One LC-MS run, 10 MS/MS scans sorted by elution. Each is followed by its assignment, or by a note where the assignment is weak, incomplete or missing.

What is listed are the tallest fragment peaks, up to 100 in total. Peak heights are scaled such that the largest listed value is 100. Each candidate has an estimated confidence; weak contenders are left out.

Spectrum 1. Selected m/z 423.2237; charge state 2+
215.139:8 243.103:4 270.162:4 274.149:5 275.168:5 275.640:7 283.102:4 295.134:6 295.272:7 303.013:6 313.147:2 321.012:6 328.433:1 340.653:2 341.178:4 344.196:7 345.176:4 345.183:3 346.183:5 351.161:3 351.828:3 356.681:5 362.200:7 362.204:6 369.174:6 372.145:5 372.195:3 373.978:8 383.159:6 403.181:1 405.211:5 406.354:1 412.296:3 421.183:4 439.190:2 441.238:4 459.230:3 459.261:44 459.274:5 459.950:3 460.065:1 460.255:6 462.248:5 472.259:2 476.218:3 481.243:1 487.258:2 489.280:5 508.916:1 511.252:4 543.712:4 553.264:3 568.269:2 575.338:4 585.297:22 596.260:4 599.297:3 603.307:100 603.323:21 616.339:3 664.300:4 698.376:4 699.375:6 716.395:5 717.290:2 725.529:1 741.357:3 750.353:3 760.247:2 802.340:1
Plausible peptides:
1. ELGSPSQK | 0.80
Fragment matches: a2 at 215.139; y2 at 275.168; y3-H2O at 344.196; y3-NH3 at 345.176; y3 at 362.204; b4-H2O at 369.174; y4-H2O at 441.238; y4 at 459.261; b6-H2O at 553.264; y6-H2O at 585.297; y6 at 603.307; y7-H2O at 698.376; y7-NH3 at 699.375; y7 at 716.395

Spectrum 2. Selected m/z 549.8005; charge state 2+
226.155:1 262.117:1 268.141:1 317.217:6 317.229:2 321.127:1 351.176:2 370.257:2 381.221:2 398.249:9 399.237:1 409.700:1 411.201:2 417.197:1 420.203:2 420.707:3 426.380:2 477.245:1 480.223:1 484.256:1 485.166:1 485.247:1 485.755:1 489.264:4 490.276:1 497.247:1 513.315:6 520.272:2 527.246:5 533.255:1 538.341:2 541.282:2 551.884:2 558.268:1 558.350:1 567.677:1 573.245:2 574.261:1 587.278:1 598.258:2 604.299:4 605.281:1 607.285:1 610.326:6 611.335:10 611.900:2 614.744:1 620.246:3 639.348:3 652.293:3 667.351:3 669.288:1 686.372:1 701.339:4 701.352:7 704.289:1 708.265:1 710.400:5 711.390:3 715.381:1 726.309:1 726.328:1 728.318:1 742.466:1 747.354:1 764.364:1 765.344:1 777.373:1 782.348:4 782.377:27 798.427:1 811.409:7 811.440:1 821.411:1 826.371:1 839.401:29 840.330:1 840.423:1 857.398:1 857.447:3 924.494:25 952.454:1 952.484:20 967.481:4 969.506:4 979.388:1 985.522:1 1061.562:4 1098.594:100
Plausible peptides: no peptide assigned

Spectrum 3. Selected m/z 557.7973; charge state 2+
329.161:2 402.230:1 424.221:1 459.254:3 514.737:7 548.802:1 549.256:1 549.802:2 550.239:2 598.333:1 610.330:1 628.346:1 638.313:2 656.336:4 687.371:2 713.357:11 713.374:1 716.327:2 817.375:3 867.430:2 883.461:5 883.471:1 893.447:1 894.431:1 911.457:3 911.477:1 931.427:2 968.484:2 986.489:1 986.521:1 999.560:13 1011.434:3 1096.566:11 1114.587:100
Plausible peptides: no reliable match

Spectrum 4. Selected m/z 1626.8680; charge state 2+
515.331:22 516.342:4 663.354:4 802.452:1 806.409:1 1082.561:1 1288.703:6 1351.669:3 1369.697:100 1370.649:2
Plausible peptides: no reliable match

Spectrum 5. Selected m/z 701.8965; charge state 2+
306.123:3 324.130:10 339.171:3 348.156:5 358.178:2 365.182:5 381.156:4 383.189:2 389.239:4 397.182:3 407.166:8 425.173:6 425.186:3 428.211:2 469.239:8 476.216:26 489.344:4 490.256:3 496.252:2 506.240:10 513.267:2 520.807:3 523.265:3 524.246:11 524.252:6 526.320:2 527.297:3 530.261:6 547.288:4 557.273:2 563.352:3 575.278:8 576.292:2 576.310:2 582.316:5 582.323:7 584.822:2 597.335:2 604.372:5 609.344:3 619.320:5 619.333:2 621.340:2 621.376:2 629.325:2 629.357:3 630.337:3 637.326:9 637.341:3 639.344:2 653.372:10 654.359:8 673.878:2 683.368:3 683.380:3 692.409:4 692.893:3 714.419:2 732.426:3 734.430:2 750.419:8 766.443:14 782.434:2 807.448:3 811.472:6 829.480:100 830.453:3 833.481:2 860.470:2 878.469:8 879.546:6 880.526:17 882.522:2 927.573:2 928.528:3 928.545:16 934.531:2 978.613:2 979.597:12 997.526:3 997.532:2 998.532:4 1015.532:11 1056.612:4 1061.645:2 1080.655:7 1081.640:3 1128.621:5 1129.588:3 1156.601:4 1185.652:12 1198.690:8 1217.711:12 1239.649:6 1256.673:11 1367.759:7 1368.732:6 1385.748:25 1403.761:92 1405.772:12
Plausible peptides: none found
Part of the spectrum fits: FAEQVPQDKITK (2+), giving b3 at 348.156; b4 at 476.216; b5 at 575.278; y6 at 732.426; y7 at 829.480; y8 at 928.545; y9 at 1056.612; b10 at 1156.601; y10 at 1185.652

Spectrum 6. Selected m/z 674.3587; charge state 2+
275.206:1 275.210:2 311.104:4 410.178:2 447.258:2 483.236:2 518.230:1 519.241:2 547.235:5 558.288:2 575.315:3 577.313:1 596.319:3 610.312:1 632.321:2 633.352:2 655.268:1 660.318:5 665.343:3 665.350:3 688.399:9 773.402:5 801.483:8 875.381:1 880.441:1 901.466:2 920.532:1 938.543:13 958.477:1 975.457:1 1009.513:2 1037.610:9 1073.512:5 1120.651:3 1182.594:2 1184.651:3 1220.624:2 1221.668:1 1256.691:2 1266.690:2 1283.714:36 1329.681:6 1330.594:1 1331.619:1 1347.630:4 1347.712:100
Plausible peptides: no reliable match

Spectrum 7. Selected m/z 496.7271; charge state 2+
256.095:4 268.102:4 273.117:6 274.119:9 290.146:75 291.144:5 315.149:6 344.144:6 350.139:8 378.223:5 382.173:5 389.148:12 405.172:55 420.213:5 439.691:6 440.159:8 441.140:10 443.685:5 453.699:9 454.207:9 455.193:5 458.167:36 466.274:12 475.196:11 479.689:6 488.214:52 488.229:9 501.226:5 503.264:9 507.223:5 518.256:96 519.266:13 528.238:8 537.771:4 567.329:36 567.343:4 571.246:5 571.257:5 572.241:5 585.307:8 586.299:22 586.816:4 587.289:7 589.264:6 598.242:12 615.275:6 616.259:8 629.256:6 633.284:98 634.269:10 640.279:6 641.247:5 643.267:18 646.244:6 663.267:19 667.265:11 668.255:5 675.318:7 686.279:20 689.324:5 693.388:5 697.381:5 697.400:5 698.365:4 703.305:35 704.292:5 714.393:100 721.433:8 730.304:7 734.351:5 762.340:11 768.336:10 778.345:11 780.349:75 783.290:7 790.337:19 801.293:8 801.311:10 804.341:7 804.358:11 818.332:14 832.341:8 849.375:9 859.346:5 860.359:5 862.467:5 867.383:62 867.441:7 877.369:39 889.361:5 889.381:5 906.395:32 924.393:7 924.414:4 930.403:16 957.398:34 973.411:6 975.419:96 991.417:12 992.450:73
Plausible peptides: unknown

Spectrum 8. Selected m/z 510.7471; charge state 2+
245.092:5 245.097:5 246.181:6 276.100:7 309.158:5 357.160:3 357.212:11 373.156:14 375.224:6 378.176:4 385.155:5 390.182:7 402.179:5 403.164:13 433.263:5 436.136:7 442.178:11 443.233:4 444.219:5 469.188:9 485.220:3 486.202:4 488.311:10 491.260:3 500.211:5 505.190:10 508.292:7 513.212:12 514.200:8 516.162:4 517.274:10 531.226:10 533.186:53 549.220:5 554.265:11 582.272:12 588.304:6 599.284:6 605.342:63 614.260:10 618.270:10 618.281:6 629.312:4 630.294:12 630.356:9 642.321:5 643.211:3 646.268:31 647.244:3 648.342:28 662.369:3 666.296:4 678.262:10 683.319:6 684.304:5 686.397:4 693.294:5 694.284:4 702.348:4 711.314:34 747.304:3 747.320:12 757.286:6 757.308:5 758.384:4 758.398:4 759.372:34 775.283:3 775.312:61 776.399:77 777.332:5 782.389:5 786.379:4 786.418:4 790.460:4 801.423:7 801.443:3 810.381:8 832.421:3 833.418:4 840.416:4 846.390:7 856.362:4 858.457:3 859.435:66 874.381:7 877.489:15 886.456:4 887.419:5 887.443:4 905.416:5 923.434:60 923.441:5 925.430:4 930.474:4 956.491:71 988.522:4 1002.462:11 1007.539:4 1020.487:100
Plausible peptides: unidentified

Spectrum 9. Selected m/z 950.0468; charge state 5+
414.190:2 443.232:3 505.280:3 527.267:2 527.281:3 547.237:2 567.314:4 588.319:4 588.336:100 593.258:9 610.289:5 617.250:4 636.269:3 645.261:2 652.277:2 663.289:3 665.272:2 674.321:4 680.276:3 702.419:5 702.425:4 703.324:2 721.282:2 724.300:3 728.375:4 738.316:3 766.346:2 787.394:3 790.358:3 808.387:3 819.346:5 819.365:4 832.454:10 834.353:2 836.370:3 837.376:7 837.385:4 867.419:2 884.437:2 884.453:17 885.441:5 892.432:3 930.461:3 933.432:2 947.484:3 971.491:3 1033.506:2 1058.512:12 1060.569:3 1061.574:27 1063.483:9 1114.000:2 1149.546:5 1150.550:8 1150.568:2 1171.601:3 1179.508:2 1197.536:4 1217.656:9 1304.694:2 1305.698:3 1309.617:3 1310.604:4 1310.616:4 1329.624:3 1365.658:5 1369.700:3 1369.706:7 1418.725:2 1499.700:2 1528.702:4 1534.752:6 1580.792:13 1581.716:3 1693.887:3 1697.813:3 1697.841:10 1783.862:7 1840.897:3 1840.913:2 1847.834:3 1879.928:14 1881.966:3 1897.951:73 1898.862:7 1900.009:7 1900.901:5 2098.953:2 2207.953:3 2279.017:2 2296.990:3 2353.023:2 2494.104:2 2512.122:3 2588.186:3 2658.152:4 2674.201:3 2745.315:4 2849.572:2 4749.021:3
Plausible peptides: no confident match

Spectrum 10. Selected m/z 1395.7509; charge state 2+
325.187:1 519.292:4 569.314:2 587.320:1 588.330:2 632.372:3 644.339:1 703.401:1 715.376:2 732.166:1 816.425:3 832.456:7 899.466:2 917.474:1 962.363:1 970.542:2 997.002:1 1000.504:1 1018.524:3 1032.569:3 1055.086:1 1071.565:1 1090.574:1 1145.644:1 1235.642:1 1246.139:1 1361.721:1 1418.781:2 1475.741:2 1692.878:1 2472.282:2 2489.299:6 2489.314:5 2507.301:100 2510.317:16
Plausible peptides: no reliable match

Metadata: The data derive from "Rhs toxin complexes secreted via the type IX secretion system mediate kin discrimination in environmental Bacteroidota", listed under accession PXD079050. The sample was taken from Chryseobacterium nematophagum. Conditions of this sample: material: culture supernatant (secreted proteins); genotype: wild type; time: overnight culture; extract: TCA precipitation. Protein digestion was performed with trypsin. Data acquired on timsTOF HT.